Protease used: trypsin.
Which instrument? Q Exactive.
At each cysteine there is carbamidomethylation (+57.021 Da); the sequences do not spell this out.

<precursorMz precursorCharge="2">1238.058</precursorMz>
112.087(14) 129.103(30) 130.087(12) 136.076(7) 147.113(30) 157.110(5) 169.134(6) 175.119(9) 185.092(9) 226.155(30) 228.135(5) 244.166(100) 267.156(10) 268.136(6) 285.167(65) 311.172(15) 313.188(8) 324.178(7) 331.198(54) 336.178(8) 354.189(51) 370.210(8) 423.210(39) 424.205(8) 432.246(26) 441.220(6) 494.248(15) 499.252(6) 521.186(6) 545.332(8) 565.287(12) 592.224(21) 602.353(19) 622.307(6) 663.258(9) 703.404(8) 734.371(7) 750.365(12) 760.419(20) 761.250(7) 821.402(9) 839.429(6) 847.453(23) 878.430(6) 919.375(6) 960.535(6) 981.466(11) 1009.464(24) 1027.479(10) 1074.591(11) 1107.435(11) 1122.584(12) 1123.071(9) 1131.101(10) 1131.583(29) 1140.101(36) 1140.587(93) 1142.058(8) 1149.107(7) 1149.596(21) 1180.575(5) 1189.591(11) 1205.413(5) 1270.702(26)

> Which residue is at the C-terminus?
K, that is, lysine.

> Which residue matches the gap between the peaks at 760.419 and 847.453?
The interval measures 87.034 and matches serine (S), residue mass 87.032.

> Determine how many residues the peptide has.
24 residues long.

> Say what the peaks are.
147.113: y1+, 244.166: y2+, 331.198: y3+, 432.246: y4+, 545.332: y5+, 602.353: y6+, 703.404: y7+, 760.419: y8+, 847.453: y9+, 960.535: y10+, 1074.591: y11+, 1270.702: y13+, 285.167: b2+, 761.250: b6+, 1205.413: b11+, 129.103: y1-H2O+, 130.087: y1-NH3+, 226.155: y2-H2O+, 313.188: y3-H2O+, 267.156: b2-H2O+, 268.136: b2-NH3+, 354.189: b3-H3PO4+, 521.186: b4-H3PO4+, 592.224: b5-H3PO4+, 663.258: b6-H3PO4+, 919.375: b9-H3PO4+, 1107.435: b11-H3PO4+, 185.092: internal-SP, 228.135: internal-NL, 311.172: internal-PVN, 112.087: imm R-NH3

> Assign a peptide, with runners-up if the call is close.
RQS[+79.9663]S[+79.9663]AAGQAGMPVNLSGTGLTSPK
Match confidence: 99%

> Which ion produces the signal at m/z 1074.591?
Peak m/z 1074.591 -> y11+: the last 11 residues (NLSGTGLTSPK), charge 1+.

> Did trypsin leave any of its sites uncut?
1 in total, after R1.

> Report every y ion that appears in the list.
y1, y2, y3, y4, y5, y6, y7, y8, y9, y10, y11 and y13.

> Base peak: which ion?
The ion observed at m/z 244.166 is y2+. It represents the last 2 residues (PK), charge 1+.